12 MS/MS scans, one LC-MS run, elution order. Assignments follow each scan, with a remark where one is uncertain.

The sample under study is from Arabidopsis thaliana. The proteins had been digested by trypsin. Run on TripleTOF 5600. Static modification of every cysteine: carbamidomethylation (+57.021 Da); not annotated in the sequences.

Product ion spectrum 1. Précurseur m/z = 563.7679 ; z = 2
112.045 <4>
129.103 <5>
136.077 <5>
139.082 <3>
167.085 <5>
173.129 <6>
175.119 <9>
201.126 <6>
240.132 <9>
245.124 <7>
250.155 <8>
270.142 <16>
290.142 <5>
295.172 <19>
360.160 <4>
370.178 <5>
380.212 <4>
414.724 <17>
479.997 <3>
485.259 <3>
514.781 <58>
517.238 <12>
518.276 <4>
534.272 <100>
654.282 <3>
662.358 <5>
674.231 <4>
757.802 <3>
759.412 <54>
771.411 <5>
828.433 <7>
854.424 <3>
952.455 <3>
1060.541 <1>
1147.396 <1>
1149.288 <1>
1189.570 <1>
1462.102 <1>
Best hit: SLS[+79.9663]PKPFDR 99%
What each peak is:
ion	m/z
a2	173.129
y1	175.119
b2	201.126
b3-H3PO4	270.142
y2	290.142
y6++	380.212
y7-H3PO4++	414.724
precursor-H3PO4++	514.781
y4-NH3	517.238
y4	534.272
y5	662.358
y6	759.412
y7-H3PO4	828.433
b8-H3PO4	854.424

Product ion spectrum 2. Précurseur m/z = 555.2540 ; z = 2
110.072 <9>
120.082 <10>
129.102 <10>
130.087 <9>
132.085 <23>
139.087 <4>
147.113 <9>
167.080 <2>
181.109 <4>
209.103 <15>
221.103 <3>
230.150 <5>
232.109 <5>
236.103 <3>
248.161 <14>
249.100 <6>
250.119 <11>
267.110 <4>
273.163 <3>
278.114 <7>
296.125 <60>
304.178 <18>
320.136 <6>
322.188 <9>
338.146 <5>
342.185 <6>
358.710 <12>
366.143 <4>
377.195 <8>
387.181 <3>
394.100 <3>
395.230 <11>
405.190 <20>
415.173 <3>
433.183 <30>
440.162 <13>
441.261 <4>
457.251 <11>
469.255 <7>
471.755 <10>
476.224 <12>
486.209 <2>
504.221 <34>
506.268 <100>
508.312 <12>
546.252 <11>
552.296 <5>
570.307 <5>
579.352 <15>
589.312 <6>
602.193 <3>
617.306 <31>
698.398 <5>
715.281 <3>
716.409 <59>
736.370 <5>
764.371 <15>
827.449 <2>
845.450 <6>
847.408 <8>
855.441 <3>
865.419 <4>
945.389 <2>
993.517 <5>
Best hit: S[+79.9663]PEHALFTK 90%
What each peak is:
ion	m/z
imm H	110.072
imm F	120.082
y1-H2O	129.102
y1-NH3	130.087
y1	147.113
b2-H3PO4	167.080
HA-CO internal	181.109
HA internal	209.103
y2-H2O	230.150
y2	248.161
EH-H2O internal	249.100
EH internal	267.110
b3-H3PO4	296.125
EHA-H2O internal	320.136
HAL internal	322.188
EHA internal	338.146
y6++	358.710
b3	394.100
y3	395.230
b4-H3PO4	433.183
HALF internal	469.255
y8++	471.755
b5-H3PO4	504.221
precursor-H3PO4++	506.268
y4	508.312
precursor-H2O++	546.252
y5	579.352
b5	602.193
b6-H3PO4	617.306
y6-H2O	698.398
b6	715.281
y6	716.409
b7-H3PO4	764.371
y7-H2O	827.449
y7	845.450
b8-H3PO4	865.419
b8-H2O	945.389

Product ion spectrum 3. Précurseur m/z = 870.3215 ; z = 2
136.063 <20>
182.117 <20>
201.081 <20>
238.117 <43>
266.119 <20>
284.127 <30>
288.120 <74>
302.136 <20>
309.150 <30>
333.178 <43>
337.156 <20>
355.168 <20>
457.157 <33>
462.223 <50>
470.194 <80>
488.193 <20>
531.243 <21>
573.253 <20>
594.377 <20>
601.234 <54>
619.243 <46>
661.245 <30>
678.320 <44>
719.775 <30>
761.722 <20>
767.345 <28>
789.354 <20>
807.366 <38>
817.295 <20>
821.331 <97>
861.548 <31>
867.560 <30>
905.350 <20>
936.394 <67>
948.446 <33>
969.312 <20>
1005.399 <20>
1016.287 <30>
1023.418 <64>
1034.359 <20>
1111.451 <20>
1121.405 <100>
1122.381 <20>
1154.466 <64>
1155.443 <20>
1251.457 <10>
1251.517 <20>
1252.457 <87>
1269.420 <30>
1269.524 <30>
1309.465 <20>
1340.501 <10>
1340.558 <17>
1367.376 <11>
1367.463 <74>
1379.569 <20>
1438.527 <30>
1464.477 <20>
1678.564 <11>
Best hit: EATADMSEEFS[+79.9663]EGEK 99%
What each peak is:
ion	m/z
b3-H2O	284.127
TAD internal	288.120
b3	302.136
y3	333.178
b4-H2O	355.168
y4	462.223
b5-H2O	470.194
b5	488.193
y5-H3PO4	531.243
b6-H2O	601.234
b6	619.243
y6-H3PO4	678.320
y7-H3PO4	807.366
b8-H2O	817.295
precursor-H3PO4++	821.331
y8-H3PO4	936.394
y9-H3PO4	1023.418
y8	1034.359
y9	1121.405
y10-H3PO4	1154.466
y10	1252.457
b12-H3PO4	1309.465
y11	1367.463
y12	1438.527
b13	1464.477

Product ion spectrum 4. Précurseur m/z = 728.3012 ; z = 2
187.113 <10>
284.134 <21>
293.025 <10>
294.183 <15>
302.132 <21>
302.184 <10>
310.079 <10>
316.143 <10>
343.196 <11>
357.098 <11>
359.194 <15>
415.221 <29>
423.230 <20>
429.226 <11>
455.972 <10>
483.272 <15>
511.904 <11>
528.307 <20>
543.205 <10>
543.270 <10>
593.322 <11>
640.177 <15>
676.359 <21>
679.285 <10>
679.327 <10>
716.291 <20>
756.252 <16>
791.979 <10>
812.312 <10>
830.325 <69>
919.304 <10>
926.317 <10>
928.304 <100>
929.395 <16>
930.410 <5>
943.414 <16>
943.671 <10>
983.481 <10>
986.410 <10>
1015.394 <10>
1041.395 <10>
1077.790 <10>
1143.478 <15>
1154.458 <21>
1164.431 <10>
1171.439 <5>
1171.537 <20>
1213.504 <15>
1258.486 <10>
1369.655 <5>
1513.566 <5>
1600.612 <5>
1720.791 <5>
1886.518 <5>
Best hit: VSDLLGDDDS[+79.9663]PSR 75% or VSDLLGDDDSPS[+79.9663]R 20%
What each peak is for the leading candidate:
ion	m/z
b3	302.132
b4	415.221
b5	528.307
precursor-H3PO4++	679.327
y6	756.252
y8-H3PO4	830.325
y8	928.304
b9	930.410
y9-H3PO4	943.414
y9	1041.395
y10	1154.458
y11-H3PO4	1171.537

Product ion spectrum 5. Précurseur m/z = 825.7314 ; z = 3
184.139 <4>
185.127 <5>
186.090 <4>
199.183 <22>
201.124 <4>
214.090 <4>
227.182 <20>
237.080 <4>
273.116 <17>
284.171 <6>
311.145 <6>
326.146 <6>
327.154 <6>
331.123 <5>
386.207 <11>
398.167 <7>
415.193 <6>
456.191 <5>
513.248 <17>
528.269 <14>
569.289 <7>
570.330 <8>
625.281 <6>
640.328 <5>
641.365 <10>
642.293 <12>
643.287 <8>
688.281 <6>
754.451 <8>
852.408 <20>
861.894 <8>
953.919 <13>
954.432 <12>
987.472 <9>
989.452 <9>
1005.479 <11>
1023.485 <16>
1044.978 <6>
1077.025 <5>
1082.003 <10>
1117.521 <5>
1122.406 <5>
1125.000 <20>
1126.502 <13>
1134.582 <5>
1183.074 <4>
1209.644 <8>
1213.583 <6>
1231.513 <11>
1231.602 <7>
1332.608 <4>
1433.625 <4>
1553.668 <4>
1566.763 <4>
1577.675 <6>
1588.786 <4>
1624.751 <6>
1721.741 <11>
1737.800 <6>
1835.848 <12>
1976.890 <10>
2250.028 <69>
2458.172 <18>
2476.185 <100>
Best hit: ILSGQAAIGSETVQTS[+79.9663]PIENDHK 85% or ILSGQAAIGSETVQT[+79.9663]SPIENDHK 10%
What each peak is for the leading candidate:
ion	m/z
a2	199.183
y2	284.171
LSGQ internal	386.207
y4	513.248
b6	570.330
b7	641.365
y5	642.293
b8	754.451
y7	852.408
y21++	1125.000
b13-H2O	1209.644
y10-NH3	1231.513
y14-H3PO4	1566.763
y13	1577.675
y15	1721.741
y18	1976.890

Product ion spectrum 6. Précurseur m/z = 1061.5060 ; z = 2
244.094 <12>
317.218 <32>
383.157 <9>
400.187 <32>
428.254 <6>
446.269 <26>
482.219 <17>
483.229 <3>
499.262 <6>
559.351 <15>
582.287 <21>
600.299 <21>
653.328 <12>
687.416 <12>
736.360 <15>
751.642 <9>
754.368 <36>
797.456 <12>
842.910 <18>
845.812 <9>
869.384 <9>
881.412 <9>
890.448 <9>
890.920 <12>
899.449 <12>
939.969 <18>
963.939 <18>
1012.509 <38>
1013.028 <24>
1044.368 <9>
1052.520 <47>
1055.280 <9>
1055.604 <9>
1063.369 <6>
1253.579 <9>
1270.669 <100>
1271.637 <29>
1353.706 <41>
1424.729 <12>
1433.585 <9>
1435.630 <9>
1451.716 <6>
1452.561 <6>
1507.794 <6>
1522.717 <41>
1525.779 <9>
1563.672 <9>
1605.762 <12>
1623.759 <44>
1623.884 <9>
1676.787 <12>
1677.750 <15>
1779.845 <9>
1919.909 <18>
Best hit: DQVGVTAT[+79.9663]PETQQQIELGK 98%
What each peak is:
ion	m/z
b2	244.094
y3	317.218
b4-NH3	383.157
b4	400.187
y4-H2O	428.254
y4	446.269
b5-NH3	482.219
y5	559.351
b6-H2O	582.287
b6	600.299
b7-H2O	653.328
y6	687.416
b8-H3PO4	754.368
y7-H2O	797.456
y16-H2O++	881.412
y17++	939.969
precursor-H3PO4++	1012.509
precursor-H2O++	1052.520
y11	1270.669
y12-H3PO4	1353.706
y13-H3PO4	1424.729
b13	1435.630
y13	1522.717
y14-H3PO4	1525.779
b14	1563.672
y14-H2O	1605.762
y14	1623.759
y16	1779.845

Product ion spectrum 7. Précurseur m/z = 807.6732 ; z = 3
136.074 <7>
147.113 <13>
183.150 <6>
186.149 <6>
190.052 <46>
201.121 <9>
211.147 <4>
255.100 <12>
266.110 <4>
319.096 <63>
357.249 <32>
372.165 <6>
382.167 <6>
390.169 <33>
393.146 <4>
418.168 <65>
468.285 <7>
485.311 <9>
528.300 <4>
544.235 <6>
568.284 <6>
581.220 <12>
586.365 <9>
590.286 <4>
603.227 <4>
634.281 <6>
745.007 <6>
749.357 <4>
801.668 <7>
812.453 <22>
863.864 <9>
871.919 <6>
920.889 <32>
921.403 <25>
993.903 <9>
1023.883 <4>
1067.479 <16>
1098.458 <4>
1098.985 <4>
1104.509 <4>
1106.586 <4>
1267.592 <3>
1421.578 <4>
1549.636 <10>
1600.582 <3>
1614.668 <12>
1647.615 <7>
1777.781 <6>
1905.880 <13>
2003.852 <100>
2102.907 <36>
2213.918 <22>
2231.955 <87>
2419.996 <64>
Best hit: [+42.0106]-M[+15.9949]EVYNDDTEMRS[+79.9663]PETQPIK 85% or [+42.0106]-M[+15.9949]EVYNDDT[+79.9663]EMRSPETQPIK 10%
What each peak is for the leading candidate:
ion	m/z
imm Y	136.074
y1	147.113
b1	190.052
b2	319.096
y3	357.249
a3	390.169
b3	418.168
y4-NH3	468.285
y4	485.311
y9++	568.284
b4	581.220
y5	586.365
precursor-H2O+++	801.668
y7	812.453
y14++	863.864
y15-H3PO4++	871.919
y15++	920.889
y16-NH3++	993.903
b16-H2O++	1023.883
y18-H3PO4++	1067.479
y16-H3PO4	1905.880
y16	2003.852
y17	2102.907
y18-H2O	2213.918
y18	2231.955

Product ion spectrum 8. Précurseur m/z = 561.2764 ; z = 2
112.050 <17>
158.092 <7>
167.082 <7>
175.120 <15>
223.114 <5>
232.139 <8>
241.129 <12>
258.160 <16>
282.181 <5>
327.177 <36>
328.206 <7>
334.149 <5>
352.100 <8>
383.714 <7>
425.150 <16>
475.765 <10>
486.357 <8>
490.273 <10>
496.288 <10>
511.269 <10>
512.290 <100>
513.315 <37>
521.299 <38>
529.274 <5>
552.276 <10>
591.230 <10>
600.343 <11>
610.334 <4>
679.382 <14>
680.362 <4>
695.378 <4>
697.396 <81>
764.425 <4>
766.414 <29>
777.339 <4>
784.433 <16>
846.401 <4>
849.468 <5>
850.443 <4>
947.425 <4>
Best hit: TRS[+79.9663]PSPALGR 99%
What each peak is:
ion	m/z
y1-NH3	158.092
y1	175.120
y2	232.139
b2-NH3	241.129
b2	258.160
PAL internal	282.181
b3-H3PO4	327.177
y8-H3PO4++	383.714
b3	425.150
y5-NH3	496.288
b5-H3PO4	511.269
precursor-H3PO4++	512.290
y5	513.315
precursor-H2O++	552.276
b5-H2O	591.230
y6	600.343
y7-H2O	679.382
y7-NH3	680.362
y7	697.396
y8-H3PO4	766.414
b7	777.339
y8-H2O	846.401
b9-H3PO4	849.468
b9	947.425

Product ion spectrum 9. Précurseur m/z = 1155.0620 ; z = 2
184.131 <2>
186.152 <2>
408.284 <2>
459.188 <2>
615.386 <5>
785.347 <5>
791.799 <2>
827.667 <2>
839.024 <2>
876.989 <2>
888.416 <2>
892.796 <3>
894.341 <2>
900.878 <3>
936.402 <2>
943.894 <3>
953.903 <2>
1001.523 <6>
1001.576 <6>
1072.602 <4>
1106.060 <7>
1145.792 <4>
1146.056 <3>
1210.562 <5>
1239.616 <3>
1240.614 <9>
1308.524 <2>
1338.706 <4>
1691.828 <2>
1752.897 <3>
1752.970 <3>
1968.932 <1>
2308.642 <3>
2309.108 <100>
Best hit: DNQTPTQSVVS[+79.9663]APTSTLQNLK 85%
What each peak is:
ion	m/z
b4	459.188
y5	615.386
b7	785.347
y17-H3PO4++	876.989
y9	1001.576
y10	1072.602
precursor-H3PO4++	1106.060
precursor-H2O++	1146.056
b12-H3PO4	1210.562
y11	1239.616
b12	1308.524
y17-H3PO4	1752.970
precursor	2309.108

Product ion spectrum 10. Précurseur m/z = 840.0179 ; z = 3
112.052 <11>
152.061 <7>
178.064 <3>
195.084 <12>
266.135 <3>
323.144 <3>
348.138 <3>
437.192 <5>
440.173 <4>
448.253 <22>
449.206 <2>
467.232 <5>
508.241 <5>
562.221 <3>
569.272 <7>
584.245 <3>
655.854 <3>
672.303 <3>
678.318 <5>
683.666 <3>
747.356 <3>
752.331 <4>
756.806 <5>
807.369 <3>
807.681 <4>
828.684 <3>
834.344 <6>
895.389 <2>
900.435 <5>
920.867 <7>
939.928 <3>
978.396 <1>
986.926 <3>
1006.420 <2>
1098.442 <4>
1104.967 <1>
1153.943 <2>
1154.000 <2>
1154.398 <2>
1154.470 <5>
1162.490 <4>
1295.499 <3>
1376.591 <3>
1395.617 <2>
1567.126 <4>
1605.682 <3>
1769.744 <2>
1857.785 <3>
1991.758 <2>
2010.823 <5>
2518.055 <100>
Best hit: GHQNAAVSENQNHDDGAASS[+79.9663]PGFK 70% or GHQNAAVSENQNHDDGAAS[+79.9663]SPGFK 15% or GHQNAAVS[+79.9663]ENQNHDDGAASSPGFK 5%
What each peak is for the leading candidate:
ion	m/z
b2	195.084
b3	323.144
b4	437.192
y4	448.253
b8-H2O	747.356
precursor-H3PO4+++	807.369
precursor-NH3+++	834.344
y17++	920.867
b20-H3PO4++	986.926
y21++	1098.442
y22++	1162.490
y19	2010.823

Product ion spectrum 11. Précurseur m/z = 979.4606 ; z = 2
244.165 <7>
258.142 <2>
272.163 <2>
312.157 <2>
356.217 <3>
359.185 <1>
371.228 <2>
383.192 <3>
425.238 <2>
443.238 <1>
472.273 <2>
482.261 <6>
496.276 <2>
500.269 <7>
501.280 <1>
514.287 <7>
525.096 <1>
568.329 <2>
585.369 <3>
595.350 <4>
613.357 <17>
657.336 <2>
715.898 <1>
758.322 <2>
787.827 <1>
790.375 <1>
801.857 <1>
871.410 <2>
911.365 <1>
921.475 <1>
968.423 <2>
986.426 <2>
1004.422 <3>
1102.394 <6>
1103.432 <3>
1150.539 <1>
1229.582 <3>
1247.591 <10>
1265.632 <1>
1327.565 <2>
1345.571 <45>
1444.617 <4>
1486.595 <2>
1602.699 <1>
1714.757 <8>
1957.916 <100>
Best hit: LELSAVPSSYSS[+79.9663]GQLDPK 30% or LELSAVPSSYS[+79.9663]SGQLDPK 30% or LELSAVPSS[+79.9663]YSSGQLDPK 20% or LELSAVPS[+79.9663]SYSSGQLDPK 10%
What each peak is for the leading candidate:
ion	m/z
y2	244.165
SAV internal	258.142
b3	356.217
LSAV internal	371.228
b4-H2O	425.238
y4	472.273
b5-H2O	496.276
b5	514.287
b6-H2O	595.350
b6	613.357
y15++	801.857
y11-H3PO4	1150.539
y12-H3PO4	1247.591
y12-H2O	1327.565
y12	1345.571
y13	1444.617
y15	1602.699
b16	1714.757
precursor	1957.916

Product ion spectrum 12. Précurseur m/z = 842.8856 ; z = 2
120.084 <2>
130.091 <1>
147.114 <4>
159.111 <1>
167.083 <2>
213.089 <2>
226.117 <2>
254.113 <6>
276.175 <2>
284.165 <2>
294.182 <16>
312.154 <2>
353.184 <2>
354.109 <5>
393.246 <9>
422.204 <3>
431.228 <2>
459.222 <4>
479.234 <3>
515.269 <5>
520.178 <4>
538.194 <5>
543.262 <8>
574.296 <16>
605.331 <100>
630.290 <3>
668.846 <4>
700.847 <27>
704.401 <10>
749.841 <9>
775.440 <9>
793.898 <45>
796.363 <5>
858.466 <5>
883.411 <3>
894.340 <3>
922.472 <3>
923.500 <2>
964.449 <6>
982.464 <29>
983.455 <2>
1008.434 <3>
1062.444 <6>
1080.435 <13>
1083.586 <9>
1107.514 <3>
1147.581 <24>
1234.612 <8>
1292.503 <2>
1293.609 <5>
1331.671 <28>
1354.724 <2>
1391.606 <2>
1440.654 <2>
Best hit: SVS[+79.9663]PSPQM[+15.9949]AVPDVFK 99%
What each peak is:
ion	m/z
y1	147.114
a2	159.111
PD internal	213.089
PQ internal	226.117
y2	294.182
VPD internal	312.154
b4-H3PO4	353.184
b3	354.109
y3	393.246
PDVF internal	459.222
b5-H2O	520.178
b5	538.194
PQM[+15.9949]AV internal	543.262
y10++	574.296
y5	605.331
y13-H3PO4++	700.847
y6	704.401
y13++	749.841
y7	775.440
precursor-H3PO4++	793.898
b9-H3PO4	883.411
y8	922.472
b10-H3PO4	982.464
b10-H2O	1062.444
b10	1080.435
y10-CH4SO	1083.586
y10	1147.581
y11	1234.612
b12	1292.503
b13-H3PO4	1293.609
y12	1331.671
b13	1391.606